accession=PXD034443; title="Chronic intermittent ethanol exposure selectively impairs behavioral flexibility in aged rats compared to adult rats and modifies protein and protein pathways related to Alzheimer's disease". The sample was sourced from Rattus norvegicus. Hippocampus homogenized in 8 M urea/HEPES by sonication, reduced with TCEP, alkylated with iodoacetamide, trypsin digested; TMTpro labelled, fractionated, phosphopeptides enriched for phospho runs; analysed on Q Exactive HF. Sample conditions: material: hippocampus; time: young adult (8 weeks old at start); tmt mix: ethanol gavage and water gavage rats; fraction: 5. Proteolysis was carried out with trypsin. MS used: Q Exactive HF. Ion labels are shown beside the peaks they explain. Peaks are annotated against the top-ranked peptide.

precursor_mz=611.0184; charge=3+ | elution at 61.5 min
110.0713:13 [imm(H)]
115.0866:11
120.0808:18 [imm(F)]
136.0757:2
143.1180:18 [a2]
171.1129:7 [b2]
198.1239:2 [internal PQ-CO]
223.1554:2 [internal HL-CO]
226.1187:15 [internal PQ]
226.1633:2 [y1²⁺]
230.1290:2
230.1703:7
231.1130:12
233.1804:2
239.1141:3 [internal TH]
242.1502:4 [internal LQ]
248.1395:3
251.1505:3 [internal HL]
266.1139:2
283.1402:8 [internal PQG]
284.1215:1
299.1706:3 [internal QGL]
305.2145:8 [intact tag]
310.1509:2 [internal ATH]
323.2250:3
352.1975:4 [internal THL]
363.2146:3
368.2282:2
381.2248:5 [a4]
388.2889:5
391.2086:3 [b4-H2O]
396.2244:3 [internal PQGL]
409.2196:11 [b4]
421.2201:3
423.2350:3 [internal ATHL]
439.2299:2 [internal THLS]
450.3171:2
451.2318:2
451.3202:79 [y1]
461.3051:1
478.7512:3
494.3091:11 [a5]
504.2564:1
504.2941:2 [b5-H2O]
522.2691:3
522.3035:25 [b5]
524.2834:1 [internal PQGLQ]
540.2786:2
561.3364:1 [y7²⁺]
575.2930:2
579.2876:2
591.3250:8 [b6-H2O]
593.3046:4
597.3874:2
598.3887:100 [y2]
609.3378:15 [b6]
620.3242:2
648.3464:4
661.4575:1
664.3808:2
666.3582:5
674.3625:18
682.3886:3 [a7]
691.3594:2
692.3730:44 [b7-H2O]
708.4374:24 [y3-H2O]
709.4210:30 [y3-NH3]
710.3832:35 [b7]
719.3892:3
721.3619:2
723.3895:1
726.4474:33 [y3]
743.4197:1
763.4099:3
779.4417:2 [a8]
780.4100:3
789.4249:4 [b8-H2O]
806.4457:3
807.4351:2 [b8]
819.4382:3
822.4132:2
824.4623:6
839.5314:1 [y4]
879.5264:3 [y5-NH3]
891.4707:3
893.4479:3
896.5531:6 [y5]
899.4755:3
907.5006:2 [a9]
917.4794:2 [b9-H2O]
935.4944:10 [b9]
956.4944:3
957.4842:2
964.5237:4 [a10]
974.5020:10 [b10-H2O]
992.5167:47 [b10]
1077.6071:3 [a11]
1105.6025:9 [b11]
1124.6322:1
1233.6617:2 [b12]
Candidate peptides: {"VATHLSTPQGLQFK[+304.2071]": "very strong, 99%"}
Calculated monoisotopic mass: 1830.0324 Da; Error: +0.5 ppm; Bond coverage: 11 of 13; Order not shown by the fragments: V1-A2, T3-H4